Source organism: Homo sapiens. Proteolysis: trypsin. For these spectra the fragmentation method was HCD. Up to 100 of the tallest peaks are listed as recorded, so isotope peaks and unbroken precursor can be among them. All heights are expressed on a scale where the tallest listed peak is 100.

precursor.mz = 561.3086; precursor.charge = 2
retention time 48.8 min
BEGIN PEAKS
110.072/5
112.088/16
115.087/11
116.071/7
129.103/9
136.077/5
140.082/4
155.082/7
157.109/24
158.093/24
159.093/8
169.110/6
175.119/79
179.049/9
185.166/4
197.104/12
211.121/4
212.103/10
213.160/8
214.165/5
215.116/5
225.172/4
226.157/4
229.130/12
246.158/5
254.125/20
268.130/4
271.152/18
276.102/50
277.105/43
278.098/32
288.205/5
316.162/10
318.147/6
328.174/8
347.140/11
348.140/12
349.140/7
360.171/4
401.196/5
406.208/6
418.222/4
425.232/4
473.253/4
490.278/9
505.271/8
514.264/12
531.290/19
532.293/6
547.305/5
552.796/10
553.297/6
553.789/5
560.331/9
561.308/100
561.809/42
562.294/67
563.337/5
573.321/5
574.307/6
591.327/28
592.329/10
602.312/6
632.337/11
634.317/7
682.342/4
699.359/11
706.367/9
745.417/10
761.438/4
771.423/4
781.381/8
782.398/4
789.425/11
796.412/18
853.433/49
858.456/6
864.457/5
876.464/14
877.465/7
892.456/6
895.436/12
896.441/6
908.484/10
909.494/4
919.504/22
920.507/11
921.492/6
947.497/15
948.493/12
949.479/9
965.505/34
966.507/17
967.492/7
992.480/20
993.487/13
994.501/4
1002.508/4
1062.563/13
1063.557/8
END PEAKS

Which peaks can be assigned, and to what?
imm(R-NH3) 112.09, imm(Y) 136.08, y1-H2O 157.11, y1-NH3 158.09, y1 175.12, b2-NH3 197.10, y2-NH3 229.13, y2 246.16, y3-NH3 316.16, b3-NH3 360.17, b4-NH3 473.25, b4 490.28, y5-NH3 514.26, y5 531.29, y5 13C 532.29, precursor-NH3(2+) 552.80, precursor-NH3(2+) 13C 553.30, precursor(2+) 561.31, precursor(2+) 13C 561.81, b5-H2O 573.32, b5-NH3 574.31, b5 591.33, b5 13C 592.33, y6 632.34, y7 745.42, b7-H2O 771.42, b7 789.43, b8-H2O 858.46, b8 876.46, b8 13C 877.47, y8 908.48, y8 13C 909.49, a9 919.50, a9 13C 920.51, b9 947.50, b9 13C 948.49, y9 965.51, y9 13C 966.51

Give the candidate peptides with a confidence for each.
RGYLTPTSAR [very strong, 99%]

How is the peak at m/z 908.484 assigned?
Ion: y8. m/z: 908.484. Corresponds to the last 8 residues (YLTPTSAR), charge 1+.

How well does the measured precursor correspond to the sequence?
Theoretical m/z = 561.3067, thus error = +3.3 ppm.

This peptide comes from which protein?
DNA-directed RNA polymerase I subunit RPA1 (POLR1A, O95602), residues 253 to 262.